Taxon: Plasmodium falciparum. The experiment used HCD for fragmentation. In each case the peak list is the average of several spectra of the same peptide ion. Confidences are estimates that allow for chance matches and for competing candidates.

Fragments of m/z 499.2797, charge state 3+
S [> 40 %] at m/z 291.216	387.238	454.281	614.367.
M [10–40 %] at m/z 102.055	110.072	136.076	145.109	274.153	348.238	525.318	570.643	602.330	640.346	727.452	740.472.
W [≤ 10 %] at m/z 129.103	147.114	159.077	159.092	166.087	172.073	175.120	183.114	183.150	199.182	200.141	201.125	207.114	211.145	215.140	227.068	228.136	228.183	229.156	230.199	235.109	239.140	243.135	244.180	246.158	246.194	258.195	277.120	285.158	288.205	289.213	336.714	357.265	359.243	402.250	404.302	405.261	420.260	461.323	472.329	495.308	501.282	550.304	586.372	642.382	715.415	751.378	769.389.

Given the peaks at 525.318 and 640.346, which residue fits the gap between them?
The spacing of 115.028 matches aspartate (D), whose residue mass is 115.027.

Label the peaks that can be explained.
E immonium 102.055
Y immonium 136.076
intact tag 145.109
internal-IN-CO 200.141
internal-AY-CO 207.114
internal-LE-CO 215.140
internal-IN 228.136
internal-AY 235.109
internal-LE 243.135
a1+ 246.158
b1+ 274.153
y1+ 291.216
a2+ 359.243
b2+ 387.238
y2+ 454.281
a3+ 472.329
y3+ 525.318
a4+ 586.372
b4+ 614.367
y4+ 640.346
b5+ 727.452
y5-H2O+ 751.378
y5+ 769.389

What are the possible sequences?
- (itraq4)-EIINLEDAYK(itraq4) [99%]

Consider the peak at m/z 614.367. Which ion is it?
The ion b4+ gives the peak at m/z 614.367; it corresponds to the first 4 residues (EIIN), charge 1+.